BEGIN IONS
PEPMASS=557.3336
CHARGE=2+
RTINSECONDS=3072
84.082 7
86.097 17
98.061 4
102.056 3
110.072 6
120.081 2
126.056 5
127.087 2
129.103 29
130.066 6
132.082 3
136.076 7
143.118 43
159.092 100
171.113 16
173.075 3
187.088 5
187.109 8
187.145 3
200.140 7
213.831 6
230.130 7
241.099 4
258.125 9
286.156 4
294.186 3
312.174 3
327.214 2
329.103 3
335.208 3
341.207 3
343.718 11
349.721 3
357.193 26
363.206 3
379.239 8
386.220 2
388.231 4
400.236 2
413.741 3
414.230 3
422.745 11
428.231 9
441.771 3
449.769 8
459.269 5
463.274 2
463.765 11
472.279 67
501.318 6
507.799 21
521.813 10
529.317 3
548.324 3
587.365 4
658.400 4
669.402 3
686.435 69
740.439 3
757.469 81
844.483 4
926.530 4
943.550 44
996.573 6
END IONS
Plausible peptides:
* AVWAKGIRNV - 99%
Mods: none
Mass error: +6.4 ppm
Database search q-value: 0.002
Measured neutral mass: 1112.653 Da
Order taken from the database: K5-G6
Labelled peaks: 159.09 is Imm-W, 757.47 is y_7, 686.44 is y_6, 472.28 is y_8^2, 943.55 is y_8, 143.12 is a_2, 357.19 is b_3, 86.10 is Imm-L/I, 171.11 is b_2, 343.72 is y_6^2, 463.77 is y_8-17^2, 521.81 is y_9^2, 258.13 is int(WA), 428.23 is b_4, 379.24 is y_7^2, 230.13 is int(WA-28), 200.14 is int(AK), 84.08 is Imm-K-17, 996.57 is b_9, 501.32 is y_4, 926.53 is y_8-17, 388.23 is y_3, 286.16 is int(VW), 335.21 is y_6-17^2, 740.44 is y_7-17, 441.77 is b_8^2, 548.32 is precursor-18^2, 669.40 is y_6-17, 400.24 is a_4, 327.21 is int(GIR), 386.22 is int(WAK)

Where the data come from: The sample was prepared from Homo sapiens. Experimental condition: extract: MHC class I immunoprecipitated peptides. The peptides were measured without protease digestion. The instrument in this experiment was orbitrap.